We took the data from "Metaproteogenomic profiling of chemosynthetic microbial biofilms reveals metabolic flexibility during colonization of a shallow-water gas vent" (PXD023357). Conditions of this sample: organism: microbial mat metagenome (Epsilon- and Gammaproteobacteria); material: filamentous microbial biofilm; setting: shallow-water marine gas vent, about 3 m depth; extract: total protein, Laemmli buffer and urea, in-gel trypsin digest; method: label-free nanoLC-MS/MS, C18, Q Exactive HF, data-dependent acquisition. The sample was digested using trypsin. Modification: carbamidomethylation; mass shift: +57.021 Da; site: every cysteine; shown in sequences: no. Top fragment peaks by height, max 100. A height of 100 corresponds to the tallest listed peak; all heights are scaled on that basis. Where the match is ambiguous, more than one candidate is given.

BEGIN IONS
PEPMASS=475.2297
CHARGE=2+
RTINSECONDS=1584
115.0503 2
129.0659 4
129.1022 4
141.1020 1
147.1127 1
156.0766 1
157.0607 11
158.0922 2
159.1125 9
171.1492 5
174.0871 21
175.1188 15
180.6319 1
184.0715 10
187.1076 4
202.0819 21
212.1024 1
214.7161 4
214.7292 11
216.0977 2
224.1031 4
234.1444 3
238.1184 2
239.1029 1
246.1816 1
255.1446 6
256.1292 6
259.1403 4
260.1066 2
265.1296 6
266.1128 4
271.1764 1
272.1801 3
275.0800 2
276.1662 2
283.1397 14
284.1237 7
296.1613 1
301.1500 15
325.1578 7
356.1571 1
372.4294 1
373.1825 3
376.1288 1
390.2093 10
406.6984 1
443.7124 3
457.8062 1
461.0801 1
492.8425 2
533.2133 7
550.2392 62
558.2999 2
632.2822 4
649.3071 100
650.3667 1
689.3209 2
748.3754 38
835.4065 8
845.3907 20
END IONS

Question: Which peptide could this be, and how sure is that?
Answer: NSVVCNTR
Estimated probability: 99%

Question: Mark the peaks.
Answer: 649.3071 [y5]; 550.2392 [y4]; 748.3754 [y6]; 174.0871 [a2]; 202.0819 [b2]; 301.1500 [b3]; 175.1188 [y1]; 283.1397 [b3-18]; 390.2093 [y3]; 184.0715 [b2-18]; 159.1125 [int(SV-28)]; 835.4065 [y7]; 533.2133 [y4-17]; 325.1578 [y5^2+]; 284.1237 [b3-17]; 259.1403 [y2-17]; 187.1076 [int(SV)]; 632.2822 [y5-17]; 373.1825 [y3-17]; 260.1066 [int(VC)]; 276.1662 [y2]; 216.0977 [int(NT)]; 158.0922 [y1-17]; 275.0800 [int(CN)]; 376.1288 [int(CNT)]

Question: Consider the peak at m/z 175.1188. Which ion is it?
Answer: The peak at m/z 175.1188 belongs to y1, i.e. the last residue (R), charge 1+.

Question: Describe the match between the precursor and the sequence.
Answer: Calculated m/z 475.2296 implies an error of +0.1 ppm.

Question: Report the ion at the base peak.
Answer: At m/z 649.3071: y5, corresponding to the last 5 residues (VCNTR), charge 1+.